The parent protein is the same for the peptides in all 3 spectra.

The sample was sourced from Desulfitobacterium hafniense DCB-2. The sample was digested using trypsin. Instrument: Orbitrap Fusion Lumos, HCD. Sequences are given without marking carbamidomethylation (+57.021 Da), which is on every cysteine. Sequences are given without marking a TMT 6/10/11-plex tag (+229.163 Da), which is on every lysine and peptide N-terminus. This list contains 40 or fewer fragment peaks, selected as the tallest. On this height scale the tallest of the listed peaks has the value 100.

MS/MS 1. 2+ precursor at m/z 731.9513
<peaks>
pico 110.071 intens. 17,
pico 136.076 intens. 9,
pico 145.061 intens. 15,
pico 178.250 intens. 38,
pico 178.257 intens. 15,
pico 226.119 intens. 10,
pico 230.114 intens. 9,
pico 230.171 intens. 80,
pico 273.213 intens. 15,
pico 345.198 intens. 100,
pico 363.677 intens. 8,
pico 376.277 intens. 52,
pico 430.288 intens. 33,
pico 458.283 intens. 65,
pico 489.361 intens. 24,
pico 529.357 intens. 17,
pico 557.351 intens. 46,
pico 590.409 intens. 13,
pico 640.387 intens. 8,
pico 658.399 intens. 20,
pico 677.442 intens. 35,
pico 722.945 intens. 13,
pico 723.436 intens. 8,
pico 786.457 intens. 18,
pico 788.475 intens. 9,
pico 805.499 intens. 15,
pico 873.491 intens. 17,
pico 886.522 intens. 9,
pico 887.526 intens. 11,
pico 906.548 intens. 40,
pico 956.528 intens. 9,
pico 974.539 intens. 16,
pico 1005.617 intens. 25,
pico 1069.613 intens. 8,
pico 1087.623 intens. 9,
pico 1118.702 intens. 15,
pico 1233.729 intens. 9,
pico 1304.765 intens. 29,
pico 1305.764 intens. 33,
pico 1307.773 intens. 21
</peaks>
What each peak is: y1 at 376.277, y2 at 489.361, y3 at 590.409, y4 at 677.442, y5 at 805.499, y6 at 906.548, y7 at 1005.617, y8 at 1118.702, b1 at 345.198, b2 at 458.283, b3 at 557.351, b4 at 658.399, b5 at 786.457, b6 at 873.491, b7 at 974.539, b8 at 1087.623, y5-NH3 at 788.475, b4-H2O at 640.387, b7-H2O at 956.528, b8-H2O at 1069.613, a2 at 430.288, a3 at 529.357, p-H2O++ at 722.945, p-NH3++ at 723.436, TQ internal at 230.114, whole tag at 230.171
Candidate: DIVTQSTLK 0.99

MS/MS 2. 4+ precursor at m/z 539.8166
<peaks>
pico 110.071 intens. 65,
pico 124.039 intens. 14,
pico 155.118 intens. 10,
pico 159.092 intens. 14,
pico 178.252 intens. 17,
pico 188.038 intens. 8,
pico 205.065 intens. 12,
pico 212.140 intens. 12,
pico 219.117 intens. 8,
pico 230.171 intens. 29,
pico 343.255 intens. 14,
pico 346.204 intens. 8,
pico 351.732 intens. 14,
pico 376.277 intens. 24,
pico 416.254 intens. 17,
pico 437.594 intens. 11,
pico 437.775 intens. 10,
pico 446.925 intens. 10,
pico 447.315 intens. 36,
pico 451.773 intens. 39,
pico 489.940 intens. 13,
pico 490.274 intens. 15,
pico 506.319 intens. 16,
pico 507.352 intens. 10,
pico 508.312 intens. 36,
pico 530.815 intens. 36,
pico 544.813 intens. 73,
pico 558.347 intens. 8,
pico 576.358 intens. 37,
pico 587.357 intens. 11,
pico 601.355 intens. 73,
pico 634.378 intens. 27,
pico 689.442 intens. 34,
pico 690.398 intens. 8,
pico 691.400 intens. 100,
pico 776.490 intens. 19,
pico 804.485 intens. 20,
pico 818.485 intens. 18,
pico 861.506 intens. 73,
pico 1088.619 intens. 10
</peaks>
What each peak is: y1 at 376.277, y2 at 447.315, y3 at 576.358, y4 at 689.442, y5 at 818.485, b2++ at 351.732, b3++ at 416.254, b4++ at 451.773, b5 at 1088.619, b5++ at 544.813, b6++ at 601.355, b7+++ at 446.925, b8+++ at 489.940, y3-H2O at 558.347, immonium H at 110.071, immonium W at 159.092, whole tag at 230.171, b8+++ isotope at 490.274
Candidate: KDEAWLHELEAK 0.99

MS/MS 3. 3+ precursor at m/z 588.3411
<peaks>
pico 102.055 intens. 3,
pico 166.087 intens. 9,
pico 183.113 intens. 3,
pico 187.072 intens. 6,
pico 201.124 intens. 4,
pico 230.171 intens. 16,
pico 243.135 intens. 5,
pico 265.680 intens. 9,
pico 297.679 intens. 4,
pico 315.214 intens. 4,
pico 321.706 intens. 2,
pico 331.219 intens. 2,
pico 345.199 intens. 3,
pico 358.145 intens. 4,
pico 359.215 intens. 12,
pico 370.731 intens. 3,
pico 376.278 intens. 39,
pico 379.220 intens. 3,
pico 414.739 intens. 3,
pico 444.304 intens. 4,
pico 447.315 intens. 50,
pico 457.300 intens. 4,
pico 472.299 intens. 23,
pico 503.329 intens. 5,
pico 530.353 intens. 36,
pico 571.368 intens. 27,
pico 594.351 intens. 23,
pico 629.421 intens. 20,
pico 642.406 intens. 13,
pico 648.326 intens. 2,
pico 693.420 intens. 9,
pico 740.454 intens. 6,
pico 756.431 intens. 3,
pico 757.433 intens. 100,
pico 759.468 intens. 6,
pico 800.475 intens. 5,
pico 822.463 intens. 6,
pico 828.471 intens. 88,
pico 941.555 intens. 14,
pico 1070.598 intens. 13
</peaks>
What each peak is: y1 at 376.278, y2 at 447.315, y3 at 594.351, y3++ at 297.679, y4 at 693.420, y5 at 822.463, b1 at 359.215, b2 at 472.299, b3 at 571.368, b4 at 642.406, b5 at 757.433, b6 at 828.471, b7 at 941.555, b8 at 1070.598, y3-CH4SO at 530.353, y3-CH4SO++ at 265.680, y4-CH4SO at 629.421, a1 at 331.219, a2 at 444.304, a6 at 800.475, AD internal at 187.072, IE internal at 243.135, immonium E at 102.055, whole tag at 230.171
Candidate: EIVADAIEVM(ox)AK 0.99

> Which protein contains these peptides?
Dihydroxy-acid dehydratase (ilvD, B8FU95).

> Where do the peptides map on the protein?
EIVADAIEVMAK (95-106), KDEAWLHELEAK (172-183), DIVTQSTLK (247-255).

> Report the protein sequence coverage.
Residue count: 33 covered of 563 total (6%).